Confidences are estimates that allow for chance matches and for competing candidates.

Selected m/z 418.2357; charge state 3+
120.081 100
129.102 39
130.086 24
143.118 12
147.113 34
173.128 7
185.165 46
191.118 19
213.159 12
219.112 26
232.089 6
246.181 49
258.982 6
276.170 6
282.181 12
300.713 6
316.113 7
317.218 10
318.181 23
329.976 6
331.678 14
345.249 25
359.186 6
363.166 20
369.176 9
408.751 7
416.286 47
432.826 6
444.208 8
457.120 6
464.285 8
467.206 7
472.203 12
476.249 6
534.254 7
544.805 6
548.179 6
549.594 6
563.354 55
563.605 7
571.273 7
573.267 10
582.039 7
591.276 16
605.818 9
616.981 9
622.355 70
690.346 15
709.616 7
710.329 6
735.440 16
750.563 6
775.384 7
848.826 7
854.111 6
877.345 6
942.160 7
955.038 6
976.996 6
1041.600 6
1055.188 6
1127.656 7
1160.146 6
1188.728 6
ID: FKEEGVFAVVK
Certainty: 99%
PTMs: none
Calculated monoisotopic mass: 1251.6863 Da
Precursor mass error: -0.8 ppm
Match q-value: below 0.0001
Protein's organism: Chlamydomonas reinhardtii
Precursor neutral mass: 1251.685 Da
Assigned peaks: y1 (147.113), y2 (246.181), y3 (345.249), y3++ (173.128), y4 (416.286), y5 (563.354), y5++ (282.181), b2 (276.170), b4 (534.254), b5 (591.276), b6 (690.346), y1-H2O (129.102), y1-NH3 (130.086), y10-NH3++ (544.805), b5-H2O (573.267), internal FA-CO (191.118), internal FA (219.112), internal EEG (316.113), internal VFA (318.181), internal KEEG (444.208), immonium F (120.081)

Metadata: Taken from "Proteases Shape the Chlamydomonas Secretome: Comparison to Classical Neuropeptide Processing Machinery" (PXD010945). The specimen is from Chlamydomonas reinhardtii. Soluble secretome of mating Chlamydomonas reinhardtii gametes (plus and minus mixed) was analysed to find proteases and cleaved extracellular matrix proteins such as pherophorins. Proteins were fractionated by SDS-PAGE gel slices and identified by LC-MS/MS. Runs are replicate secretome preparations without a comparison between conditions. The sample: material: soluble secretome of mating gametes; extract: SDS-PAGE gel slice, tryptic digest. For digestion, trypsin was used. Spectra from Orbitrap Fusion.